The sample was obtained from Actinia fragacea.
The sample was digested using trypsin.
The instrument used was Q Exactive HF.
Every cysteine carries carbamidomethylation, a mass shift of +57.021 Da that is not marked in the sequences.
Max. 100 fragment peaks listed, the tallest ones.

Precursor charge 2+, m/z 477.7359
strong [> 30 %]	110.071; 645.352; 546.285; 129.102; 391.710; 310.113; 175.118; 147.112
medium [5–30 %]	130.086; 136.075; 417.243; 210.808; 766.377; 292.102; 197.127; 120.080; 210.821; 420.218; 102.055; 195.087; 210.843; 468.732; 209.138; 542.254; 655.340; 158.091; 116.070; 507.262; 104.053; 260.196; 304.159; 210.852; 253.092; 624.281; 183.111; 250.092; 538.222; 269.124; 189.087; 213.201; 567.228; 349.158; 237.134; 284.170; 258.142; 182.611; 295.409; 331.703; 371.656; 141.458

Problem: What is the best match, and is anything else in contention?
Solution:
#1 DGHVELER (very high)

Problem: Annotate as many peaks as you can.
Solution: y1 (175.118), y2 (304.159), y3 (417.243), y4 (546.285), y5 (645.352), y6++ (391.710), y7++ (420.218), b3 (310.113), b5 (538.222), y1-NH3 (158.091), b3-H2O (292.102), precursor-H2O++ (468.732), internal GH (195.087), internal HV-CO (209.138), internal HV (237.134), imm(E) (102.055), imm(H) (110.071)

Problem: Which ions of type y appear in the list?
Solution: y1, y2, y3, y4, y5, y6 and y7.

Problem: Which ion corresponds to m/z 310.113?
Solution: m/z: 310.113 | Ion: b3 | Description: the first 3 residues (DGH), charge 1+

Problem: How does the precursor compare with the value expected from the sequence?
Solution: The expected m/z is 477.7356, making the error +0.6 ppm.